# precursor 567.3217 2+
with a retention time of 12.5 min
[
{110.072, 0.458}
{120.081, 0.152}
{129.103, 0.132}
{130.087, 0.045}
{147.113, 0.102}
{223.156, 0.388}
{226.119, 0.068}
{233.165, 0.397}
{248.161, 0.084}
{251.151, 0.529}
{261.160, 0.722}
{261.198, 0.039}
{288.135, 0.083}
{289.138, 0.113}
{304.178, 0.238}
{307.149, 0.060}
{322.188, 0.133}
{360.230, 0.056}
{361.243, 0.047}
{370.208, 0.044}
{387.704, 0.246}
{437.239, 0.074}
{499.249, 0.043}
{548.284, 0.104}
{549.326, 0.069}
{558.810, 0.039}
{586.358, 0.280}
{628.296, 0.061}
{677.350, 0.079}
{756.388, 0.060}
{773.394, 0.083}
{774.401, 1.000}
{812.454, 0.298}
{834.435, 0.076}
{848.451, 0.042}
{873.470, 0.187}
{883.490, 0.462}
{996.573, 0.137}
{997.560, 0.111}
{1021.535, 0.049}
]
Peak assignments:
y1 +K 147.11
y6 677.35
y7 +P 774.40
y7²⁺ 387.70
y8 +V 873.47
y8²⁺ 437.24
b2 +IF 261.16
b3 +V 360.23
y1-H2O 129.10
y1-NH3 130.09
y7-H2O 756.39
a2 233.17
int PSGK 370.21
int PSGKE 499.25
int PSGKEE 628.30
imm F 120.08
Top candidate: IFVPSGKEEK, probability 90%
Modifications: none | Intensity explained: 46% | Backbone bonds with an ion: 4 of 9 | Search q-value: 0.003 | Species: Methanococcus maripaludis | Neutral mass: 1132.629 Da | Order not shown by the fragments: I1-F2, S5-E9

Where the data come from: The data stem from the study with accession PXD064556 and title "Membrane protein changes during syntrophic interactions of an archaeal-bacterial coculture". Species listed for the study: Nitratidesulfovibrio vulgaris str. Hildenborough and Methanococcus maripaludis S2. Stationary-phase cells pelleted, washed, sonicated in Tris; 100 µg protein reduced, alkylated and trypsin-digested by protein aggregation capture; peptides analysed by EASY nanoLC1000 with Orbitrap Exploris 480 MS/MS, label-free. Conditions of this sample: treatment: monoculture; material: whole cells; medium: CCMA medium, anaerobic, 37 °C; time: stationary phase. The digesting enzyme was trypsin. The mass spectrometer used was Orbitrap Exploris 480, with HCD as the fragmentation method.